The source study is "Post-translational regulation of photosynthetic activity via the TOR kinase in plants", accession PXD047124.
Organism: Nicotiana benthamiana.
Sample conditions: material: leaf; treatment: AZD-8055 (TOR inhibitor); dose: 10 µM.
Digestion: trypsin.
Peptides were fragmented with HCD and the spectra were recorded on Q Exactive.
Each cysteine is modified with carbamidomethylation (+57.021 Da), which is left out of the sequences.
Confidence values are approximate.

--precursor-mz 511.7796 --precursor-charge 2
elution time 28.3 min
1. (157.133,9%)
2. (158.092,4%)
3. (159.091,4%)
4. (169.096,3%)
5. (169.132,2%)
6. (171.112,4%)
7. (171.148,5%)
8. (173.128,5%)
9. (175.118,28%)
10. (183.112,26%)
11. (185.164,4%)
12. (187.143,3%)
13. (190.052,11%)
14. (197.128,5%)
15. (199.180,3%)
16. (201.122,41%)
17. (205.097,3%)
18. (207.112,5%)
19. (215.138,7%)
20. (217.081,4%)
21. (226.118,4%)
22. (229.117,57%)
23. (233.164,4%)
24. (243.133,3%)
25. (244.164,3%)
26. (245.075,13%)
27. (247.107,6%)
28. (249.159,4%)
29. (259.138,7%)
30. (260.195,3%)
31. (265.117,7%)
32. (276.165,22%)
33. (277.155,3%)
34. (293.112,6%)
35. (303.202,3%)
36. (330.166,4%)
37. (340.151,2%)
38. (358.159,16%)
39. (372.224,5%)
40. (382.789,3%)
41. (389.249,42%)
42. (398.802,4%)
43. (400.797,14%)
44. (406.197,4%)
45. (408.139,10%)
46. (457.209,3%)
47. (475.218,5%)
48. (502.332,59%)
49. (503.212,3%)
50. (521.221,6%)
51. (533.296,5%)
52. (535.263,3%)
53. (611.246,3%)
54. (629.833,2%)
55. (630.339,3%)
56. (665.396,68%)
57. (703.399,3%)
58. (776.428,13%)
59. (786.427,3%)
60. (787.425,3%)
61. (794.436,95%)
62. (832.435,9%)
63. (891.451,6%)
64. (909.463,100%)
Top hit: LDEYLLTR, probability 0.99
Modifications: none
Formula: C46H75N11O15
Precursor mass error: +0.2 ppm
Bond coverage: 7 of 7
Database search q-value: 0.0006
Measured neutral mass: 1021.545 Da
Fragment annotation: {"909.463": "y7", "794.436": "y6", "665.396": "y5", "502.332": "y4", "229.117": "b2", "389.249": "y3", "201.122": "a2", "175.118": "y1", "276.165": "y2", "358.159": "b3", "245.075": "int DE", "776.428": "y6-H2O", "408.139": "int DEY", "259.138": "y2-NH3", "265.117": "int EY-CO", "215.138": "int LT", "293.112": "int EY", "891.451": "y7-H2O", "521.221": "b4", "197.128": "int LT-H2O", "372.224": "y3-NH3", "158.092": "y1-NH3", "217.081": "int DE-CO", "249.159": "int YL-CO", "330.166": "a3", "406.197": "int EYL", "277.155": "int YL", "187.143": "int LT-CO", "503.212": "b4-H2O", "340.151": "b3-H2O"}